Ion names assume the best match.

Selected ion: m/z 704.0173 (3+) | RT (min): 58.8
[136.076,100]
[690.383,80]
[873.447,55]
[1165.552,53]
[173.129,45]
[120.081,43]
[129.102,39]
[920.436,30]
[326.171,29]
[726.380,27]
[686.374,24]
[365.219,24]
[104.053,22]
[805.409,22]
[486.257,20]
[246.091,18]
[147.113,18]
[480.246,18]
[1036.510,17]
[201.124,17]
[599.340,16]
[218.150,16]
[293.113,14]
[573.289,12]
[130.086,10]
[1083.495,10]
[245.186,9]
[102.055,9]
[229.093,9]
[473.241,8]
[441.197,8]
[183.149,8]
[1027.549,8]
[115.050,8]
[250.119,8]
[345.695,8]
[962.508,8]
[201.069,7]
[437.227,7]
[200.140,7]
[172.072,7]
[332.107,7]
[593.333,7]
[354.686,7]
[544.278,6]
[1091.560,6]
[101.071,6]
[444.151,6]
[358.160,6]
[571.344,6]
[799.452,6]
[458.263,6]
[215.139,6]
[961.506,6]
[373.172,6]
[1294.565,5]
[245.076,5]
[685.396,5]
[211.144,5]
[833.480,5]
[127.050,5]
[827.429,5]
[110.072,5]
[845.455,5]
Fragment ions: y_1 +K (147.113) | y_2 +A (218.150) | y_3 +F (365.219) | y_4 +D (480.246) | y_5 +L (593.333) | y_6 +P (690.383) | y_6^2+ (345.695) | y_7 +D (805.409) | y_8 +D (920.436) | y_9 +Y (1083.495) | b_2 +TV (201.124) | b_4 +KE (458.263) | b_5 +D (573.289) | b_6 +L (686.374) | b_7 +L (799.452) | b_10 +GGN (1027.549) | y_1-18 (129.102) | y_1-17 (130.086) | y_2-18 (200.140) | y_12-17 (1294.565) | a_2 (173.129) | int(GG) (115.050) | int(GN) (172.072) | int(PL-28) (183.149) | int(PL) (211.144) | int(GGN) (229.093) | int(ED) (245.076) | int(DPL) (326.171) | int(EDL) (358.160) | int(KED) (373.172) | int(DDPL) (441.197) | int(PLDF) (473.241) | int(KEDL) (486.257) | int(PLDFA) (544.278) | immonium E (102.055) | immonium F (120.081) | immonium Y (136.076)
Sequence: TVKEDLLGGNYDDPLDFAK
Posterior probability: 0.99
Alternatives: none
Formula: C94H144N22O33; Bond coverage: 14 of 18; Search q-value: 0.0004; Protein match: BRWD3 (BRWD3, Q9VC96); Protein positions: 1420-1438; Observed mass: 2109.030 Da

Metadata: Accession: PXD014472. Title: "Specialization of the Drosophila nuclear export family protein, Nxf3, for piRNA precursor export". Species sampled: Drosophila melanogaster. Conditions of this sample: strain: w1118; material: ovary; genotype: wild type (control); time: 3-5 days old; treatment: Nxf3 immunoprecipitation; extract: anti-Nxf3 immunoprecipitate, on-bead trypsin digest. Enzyme: trypsin. MS/MS on Q Exactive HF, fragmentation by HCD.